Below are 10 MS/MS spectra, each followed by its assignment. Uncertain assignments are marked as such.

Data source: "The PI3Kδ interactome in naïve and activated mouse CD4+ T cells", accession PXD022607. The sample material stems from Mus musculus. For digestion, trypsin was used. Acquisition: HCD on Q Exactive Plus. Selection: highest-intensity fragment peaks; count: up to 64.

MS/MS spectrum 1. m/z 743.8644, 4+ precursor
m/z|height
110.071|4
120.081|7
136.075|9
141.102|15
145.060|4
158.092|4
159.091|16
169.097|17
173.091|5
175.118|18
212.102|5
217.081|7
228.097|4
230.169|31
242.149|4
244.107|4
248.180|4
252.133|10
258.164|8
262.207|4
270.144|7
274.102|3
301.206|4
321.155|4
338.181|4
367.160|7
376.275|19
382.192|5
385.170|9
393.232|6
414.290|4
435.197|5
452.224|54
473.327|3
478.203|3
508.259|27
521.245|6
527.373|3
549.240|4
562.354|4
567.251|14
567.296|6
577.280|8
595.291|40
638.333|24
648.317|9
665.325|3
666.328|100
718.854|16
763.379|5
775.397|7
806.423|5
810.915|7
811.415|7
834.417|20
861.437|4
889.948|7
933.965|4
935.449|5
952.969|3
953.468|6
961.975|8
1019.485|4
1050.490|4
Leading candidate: unassigned

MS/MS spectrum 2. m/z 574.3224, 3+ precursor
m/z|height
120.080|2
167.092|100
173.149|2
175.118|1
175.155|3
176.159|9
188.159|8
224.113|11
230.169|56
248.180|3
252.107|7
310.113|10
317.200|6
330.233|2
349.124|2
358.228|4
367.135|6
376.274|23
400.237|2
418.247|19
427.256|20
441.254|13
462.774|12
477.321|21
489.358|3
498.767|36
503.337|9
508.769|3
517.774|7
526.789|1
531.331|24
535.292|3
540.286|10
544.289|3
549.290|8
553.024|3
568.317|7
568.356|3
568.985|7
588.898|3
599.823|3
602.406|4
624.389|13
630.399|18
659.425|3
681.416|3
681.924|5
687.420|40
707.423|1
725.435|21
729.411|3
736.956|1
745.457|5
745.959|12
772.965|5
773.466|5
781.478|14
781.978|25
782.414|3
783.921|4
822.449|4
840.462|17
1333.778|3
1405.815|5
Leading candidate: [TMT6plex]-STLVGH[Carbamidomethyl]DTFTK[TMT6plex] (fairly high)
Matched peaks:
- cleaved tag, 230.169
- b(5), 687.420
- b(7)²⁺, 498.767
- b(3), 531.331
- y(1), 376.274
- y(4), 725.435
- y(2), 477.321
- b(2), 418.247
- b(4), 630.399
- y(5), 840.462
- y(3), 624.389
- b(6)²⁺, 441.254
- internal GH[Carbamidomethyl]-CO, 224.113
- internal H[Carbamidomethyl]D, 310.113
- b(8)-H2O²⁺, 540.286
- a(3), 503.337
- b(8)²⁺, 549.290
- internal GH[Carbamidomethyl], 252.107
- parent-H2O³⁺, 568.317
- y(6)²⁺, 517.774
- b(1), 317.200
- internal GH[Carbamidomethyl]D, 367.135
- a(4), 602.406
- y(5)-H2O, 822.449
- y(6)-H2O²⁺, 508.769
- a(5), 659.425
- b(2)-H2O, 400.237
- F immonium, 120.080
- y(4)-H2O, 707.423

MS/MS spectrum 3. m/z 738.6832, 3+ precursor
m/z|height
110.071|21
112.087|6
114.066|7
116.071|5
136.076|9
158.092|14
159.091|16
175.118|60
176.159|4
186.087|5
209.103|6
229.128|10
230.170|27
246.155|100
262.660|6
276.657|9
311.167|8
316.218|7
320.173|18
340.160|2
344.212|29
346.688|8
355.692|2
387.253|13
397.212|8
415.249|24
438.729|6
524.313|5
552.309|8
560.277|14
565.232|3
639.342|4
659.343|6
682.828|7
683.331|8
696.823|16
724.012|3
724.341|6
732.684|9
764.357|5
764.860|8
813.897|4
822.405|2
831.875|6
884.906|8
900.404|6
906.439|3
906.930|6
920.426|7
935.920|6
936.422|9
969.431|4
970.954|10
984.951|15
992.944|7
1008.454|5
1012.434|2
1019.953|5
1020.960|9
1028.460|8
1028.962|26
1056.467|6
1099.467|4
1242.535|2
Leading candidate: unidentified

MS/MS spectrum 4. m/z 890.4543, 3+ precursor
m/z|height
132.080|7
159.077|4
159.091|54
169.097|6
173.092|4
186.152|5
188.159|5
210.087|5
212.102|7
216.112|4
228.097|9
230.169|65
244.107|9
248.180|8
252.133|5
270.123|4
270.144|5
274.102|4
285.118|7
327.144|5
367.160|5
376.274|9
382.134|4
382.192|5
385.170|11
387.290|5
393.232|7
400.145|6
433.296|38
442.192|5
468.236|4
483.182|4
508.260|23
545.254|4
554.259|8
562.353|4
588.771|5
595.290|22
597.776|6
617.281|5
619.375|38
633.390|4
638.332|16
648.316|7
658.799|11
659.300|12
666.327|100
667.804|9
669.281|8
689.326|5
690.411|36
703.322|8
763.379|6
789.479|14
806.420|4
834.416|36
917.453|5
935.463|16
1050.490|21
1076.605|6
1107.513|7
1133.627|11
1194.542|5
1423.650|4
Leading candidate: none found

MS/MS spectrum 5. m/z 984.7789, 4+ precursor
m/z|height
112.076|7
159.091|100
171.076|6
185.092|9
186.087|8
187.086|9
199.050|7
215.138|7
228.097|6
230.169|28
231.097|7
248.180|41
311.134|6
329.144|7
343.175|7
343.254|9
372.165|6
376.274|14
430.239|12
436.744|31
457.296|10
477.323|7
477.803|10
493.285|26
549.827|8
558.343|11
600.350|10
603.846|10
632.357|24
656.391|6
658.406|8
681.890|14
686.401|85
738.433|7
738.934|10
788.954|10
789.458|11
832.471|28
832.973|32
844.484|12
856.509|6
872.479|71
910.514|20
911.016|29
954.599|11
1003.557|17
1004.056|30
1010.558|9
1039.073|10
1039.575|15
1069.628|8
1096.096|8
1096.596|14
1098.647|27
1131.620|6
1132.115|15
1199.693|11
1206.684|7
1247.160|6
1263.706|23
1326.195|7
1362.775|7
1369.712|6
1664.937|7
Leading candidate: [TMT6plex]-INTQWLLTSGTTEANAWK[TMT6plex]S[Formyl]TLVGHDTFTK[TMT6plex] (very low); else [TMT6plex]-INTQWLLTSGTTEANAWK[TMT6plex]ST[Formyl]LVGHDTFTK[TMT6plex] (very low); else [TMT6plex]-INTQWLLTSGTTEANAWK[TMT6plex]STLVGHDT[Formyl]FTK[TMT6plex] (very low)
Same sequence; the site is what is uncertain.
Matched peaks (top candidate):
- W immonium, 159.091
- b(4), 686.401
- b(5), 872.479
- y(13)²⁺ iso1, 1004.056
- y(12)²⁺ iso1, 911.016
- cleaved tag, 230.169
- b(7), 1098.647
- y(12)²⁺, 910.514
- y(13)²⁺, 1003.557
- y(14)²⁺ iso1, 1039.575
- y(16)²⁺ iso1, 1132.115
- y(15)²⁺ iso1, 1096.596
- y(1), 376.274
- a(5), 844.484
- b(3), 558.343
- b(8), 1199.693
- b(2), 457.296
- y(14)²⁺, 1039.073
- b(1), 343.254
- y(15)²⁺, 1096.096
- a(4), 658.406
- y(2), 477.323
- y(16)²⁺, 1131.620
- internal NAW, 372.165

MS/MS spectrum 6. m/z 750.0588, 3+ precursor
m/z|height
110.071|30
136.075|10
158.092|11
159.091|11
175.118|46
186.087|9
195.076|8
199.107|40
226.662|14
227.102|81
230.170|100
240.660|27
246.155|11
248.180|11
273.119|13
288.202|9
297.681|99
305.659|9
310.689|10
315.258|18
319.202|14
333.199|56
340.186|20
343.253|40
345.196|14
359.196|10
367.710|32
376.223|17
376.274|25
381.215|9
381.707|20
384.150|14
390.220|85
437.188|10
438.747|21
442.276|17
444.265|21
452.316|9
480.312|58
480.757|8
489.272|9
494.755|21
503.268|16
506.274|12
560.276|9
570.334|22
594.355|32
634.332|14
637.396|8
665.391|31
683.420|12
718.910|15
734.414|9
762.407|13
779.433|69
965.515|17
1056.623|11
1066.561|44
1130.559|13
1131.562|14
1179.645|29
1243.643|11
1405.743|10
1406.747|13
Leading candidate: [TMT6plex]-IHNANPELT[Dehydrated]DGQIQAM[Oxidation]LR (low); else [TMT6plex]-IHNANPELTD[Dehydrated]GQIQAM[Oxidation]LR (very low)
Same sequence; the site is what is uncertain.
Matched peaks (top candidate):
- cleaved tag, 230.170
- b(3)²⁺, 297.681
- b(5)²⁺, 390.220
- internal PE, 227.102
- b(5), 779.433
- b(2), 480.312
- b(4)²⁺, 333.199
- y(1), 175.118
- y(10)-CH4SO, 1066.561
- b(1), 343.253
- internal PE-CO, 199.107
- b(3), 594.355
- b(4), 665.391
- H immonium, 110.071
- y(11)-CH4SO, 1179.645
- b(2)²⁺, 240.660
- y(5)-CH4SO, 570.334
- b(7)-NH3²⁺, 494.755
- b(6)²⁺, 438.747
- b(5)-NH3²⁺, 381.707
- internal PEL, 340.186
- a(1), 315.258
- y(4)-CH4SO, 442.276
- b(7)²⁺, 503.268
- y(10) iso1, 1131.562
- y(5), 634.332
- internal T[Dehydrated]DGQ, 384.150
- b(5)-NH3, 762.407
- y(10), 1130.559
- y(13)-CH4SO iso1, 1406.747
- y(6)-CH4SO, 683.420
- y(4), 506.274
- y(1)-NH3, 158.092
- y(11), 1243.643
- internal HNAN, 437.188
- y(13)-CH4SO, 1405.743
- b(5)-H2O²⁺, 381.215
- y(2), 288.202
- a(2), 452.316
- internal NA, 186.087
- a(4), 637.396

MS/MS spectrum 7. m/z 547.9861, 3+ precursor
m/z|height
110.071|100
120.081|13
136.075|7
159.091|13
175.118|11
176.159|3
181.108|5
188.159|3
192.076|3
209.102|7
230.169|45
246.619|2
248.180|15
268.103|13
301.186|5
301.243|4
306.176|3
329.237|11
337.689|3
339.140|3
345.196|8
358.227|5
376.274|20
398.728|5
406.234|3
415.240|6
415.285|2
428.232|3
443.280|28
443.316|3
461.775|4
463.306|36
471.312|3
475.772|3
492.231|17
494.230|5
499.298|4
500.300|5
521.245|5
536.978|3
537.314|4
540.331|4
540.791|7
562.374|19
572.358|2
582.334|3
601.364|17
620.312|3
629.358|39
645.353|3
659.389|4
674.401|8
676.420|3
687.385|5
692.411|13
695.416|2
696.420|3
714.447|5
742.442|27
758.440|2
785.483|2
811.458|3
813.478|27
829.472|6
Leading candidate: [TMT6plex]-VNWLAH[Oxidation]NVSK[TMT6plex] (low)
Matched peaks:
- H immonium, 110.071
- cleaved tag, 230.169
- b(3), 629.358
- y(2), 463.306
- b(2), 443.280
- b(5), 813.478
- b(4), 742.442
- y(1), 376.274
- y(3), 562.374
- a(3), 601.364
- internal H[Oxidation]N, 268.103
- W immonium, 159.091
- b(1), 329.237
- b(7)²⁺, 540.791
- y(5)²⁺, 415.240
- y(5), 829.472
- a(4), 714.447
- a(1), 301.243
- y(4)-NH3, 659.389
- y(5)-H2O, 811.458
- internal AH[Oxidation]N, 339.140
- y(4), 676.420
- y(5)-H2O²⁺, 406.234
- a(5), 785.483
- a(2), 415.285

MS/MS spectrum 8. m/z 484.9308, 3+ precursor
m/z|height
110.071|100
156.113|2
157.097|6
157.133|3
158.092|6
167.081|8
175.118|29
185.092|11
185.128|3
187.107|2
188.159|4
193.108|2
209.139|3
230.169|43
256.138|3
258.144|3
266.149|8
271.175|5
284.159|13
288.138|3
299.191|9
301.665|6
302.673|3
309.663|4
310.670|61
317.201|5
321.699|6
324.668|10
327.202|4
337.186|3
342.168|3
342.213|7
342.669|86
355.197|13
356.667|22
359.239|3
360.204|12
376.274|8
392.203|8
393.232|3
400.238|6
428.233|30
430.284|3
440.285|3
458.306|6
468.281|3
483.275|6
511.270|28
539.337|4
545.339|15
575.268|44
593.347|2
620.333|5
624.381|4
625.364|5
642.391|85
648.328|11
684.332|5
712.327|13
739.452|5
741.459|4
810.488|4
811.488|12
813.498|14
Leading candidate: [TMT6plex]-S[Dehydrated]EM[Oxidation]HVPSVALR (low); else [TMT6plex]-SE[Dehydrated]M[Oxidation]HVPSVALR (low)
Same sequence; the site is what is uncertain.
Matched peaks (top candidate):
- H immonium, 110.071
- y(6), 642.391
- b(3), 575.268
- cleaved tag, 230.169
- b(2), 428.233
- y(1), 175.118
- b(3)-CH4SO, 511.270
- b(4)²⁺, 356.667
- y(5), 545.339
- internal PSVA, 355.197
- b(4), 712.327
- internal VPS, 284.159
- b(4)-CH4SO, 648.328
- internal PS, 185.092
- b(1), 299.191
- internal VPS-H2O, 266.149
- internal PS-H2O, 167.081
- y(3)-NH3, 342.213
- y(6)²⁺, 321.699
- y(1)-NH3, 158.092
- a(2), 400.238
- y(4), 458.306
- internal PS-CO, 157.097
- y(6)-NH3, 625.364
- y(2)-NH3, 271.175
- a(4), 684.332
- y(6)-H2O, 624.381
- y(7), 741.459
- y(3), 359.239
- internal SVA, 258.144
- internal AL, 185.128
- internal AL-CO, 157.133
- internal PSVAL, 468.281
- internal SV, 187.107

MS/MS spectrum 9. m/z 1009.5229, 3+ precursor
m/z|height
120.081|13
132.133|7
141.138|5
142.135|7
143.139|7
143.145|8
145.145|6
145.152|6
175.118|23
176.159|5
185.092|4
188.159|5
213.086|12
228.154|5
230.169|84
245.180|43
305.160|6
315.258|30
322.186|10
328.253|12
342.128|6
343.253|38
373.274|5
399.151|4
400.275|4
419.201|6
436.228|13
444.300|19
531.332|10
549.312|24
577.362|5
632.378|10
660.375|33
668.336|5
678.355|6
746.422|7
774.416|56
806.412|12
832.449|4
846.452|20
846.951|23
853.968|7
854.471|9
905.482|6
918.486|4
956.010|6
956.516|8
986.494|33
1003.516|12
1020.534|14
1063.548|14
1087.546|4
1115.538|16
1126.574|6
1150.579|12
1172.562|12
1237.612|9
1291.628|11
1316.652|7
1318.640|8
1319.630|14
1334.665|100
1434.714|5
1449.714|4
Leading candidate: not identified

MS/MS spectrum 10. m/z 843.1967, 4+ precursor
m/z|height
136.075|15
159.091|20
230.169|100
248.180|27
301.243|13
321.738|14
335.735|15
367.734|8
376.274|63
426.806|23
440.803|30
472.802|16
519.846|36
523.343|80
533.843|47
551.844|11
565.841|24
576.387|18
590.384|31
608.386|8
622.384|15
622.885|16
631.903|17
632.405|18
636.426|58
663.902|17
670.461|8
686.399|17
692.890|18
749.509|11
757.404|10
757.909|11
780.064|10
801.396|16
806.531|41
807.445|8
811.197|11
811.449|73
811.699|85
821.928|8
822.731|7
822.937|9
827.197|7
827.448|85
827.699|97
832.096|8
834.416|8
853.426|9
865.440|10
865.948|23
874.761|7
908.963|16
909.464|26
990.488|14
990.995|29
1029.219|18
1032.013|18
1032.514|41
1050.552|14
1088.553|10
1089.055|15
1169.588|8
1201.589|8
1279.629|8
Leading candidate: [TMT6plex]-M[Oxidation]K[TMT6plex]PLWIMYSSEEAGSAGNVGIIFK[TMT6plex] and a potassium ion in place of a proton (+37.956 Da), position not fixed by the fragments (low)
Matched peaks:
- cleaved tag, 230.169
- y(2), 523.343
- y(1), 376.274
- y(3), 636.426
- y(5), 806.531
- b(5)²⁺, 565.841
- W immonium, 159.091
- b(4)²⁺, 472.802
- b(6)²⁺ iso1, 622.885
- Y immonium, 136.075
- b(6)²⁺, 622.384
- y(4), 749.509
- b(2)²⁺, 367.734
- b(2)-CH4SO, 670.461
- parent-CH4SO⁴⁺, 827.197